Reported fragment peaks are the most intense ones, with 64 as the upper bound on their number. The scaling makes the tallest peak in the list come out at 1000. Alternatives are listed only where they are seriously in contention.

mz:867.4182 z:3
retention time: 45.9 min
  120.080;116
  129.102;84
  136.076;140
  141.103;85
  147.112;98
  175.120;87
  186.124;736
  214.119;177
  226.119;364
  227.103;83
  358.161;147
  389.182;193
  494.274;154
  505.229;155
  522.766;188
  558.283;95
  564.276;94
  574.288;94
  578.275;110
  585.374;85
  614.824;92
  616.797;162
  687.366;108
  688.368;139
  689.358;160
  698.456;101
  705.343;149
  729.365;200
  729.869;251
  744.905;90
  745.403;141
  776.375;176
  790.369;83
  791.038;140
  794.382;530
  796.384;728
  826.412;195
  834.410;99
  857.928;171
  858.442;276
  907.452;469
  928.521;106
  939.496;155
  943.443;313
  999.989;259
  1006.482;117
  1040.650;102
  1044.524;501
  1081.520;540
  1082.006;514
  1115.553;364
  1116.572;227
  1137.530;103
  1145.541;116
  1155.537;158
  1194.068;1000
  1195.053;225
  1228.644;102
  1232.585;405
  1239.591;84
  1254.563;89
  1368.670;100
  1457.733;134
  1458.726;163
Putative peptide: no reliable match

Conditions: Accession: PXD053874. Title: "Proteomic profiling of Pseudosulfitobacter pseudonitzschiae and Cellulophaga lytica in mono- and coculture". Organisms in this study: Cellulophaga lytica and Pseudosulfitobacter pseudonitzschiae. Recorded for this sample: material: cells from agar colonies; medium: RMAR agar (1.2% agar). The digest was prepared with trypsin. The peptide ions were fragmented by HCD; the mass spectrometer was Orbitrap Exploris 480.